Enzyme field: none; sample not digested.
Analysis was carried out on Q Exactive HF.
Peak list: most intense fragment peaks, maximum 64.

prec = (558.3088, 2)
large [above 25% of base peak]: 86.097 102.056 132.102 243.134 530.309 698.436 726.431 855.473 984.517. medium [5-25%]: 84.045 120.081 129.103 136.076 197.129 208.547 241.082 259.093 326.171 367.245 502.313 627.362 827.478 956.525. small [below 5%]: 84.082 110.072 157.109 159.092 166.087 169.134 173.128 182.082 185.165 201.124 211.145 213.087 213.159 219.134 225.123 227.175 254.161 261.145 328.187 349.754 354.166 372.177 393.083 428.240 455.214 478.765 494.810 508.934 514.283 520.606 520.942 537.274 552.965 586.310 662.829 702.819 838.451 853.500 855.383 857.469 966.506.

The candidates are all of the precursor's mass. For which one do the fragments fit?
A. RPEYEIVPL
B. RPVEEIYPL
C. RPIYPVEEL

Candidate C. The b and y ion matches total 3 for A, 3 for B and 11 for C.

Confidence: firm
Fragment annotation:
imm(E-H2O): 84.045
imm(L/I): 86.097
imm(E): 102.056
y1: 132.102
imm(Y): 136.076
PV-CO internal: 169.134
PV internal: 197.129
PI internal: 211.145
EE-H2O internal: 241.082
y2-H2O: 243.134
b2: 254.161
EE internal: 259.093
y2: 261.145
PVE internal: 326.171
b3: 367.245
y3-H2O: 372.177
b7^2: 428.240
PVEE internal: 455.214
a4: 502.313
b4: 530.309
y5: 586.310
b5: 627.362
a6: 698.436
b6: 726.431
a7: 827.478
b7-NH3: 838.451
b7: 855.473
a8: 956.525
b8-H2O: 966.506
b8: 984.517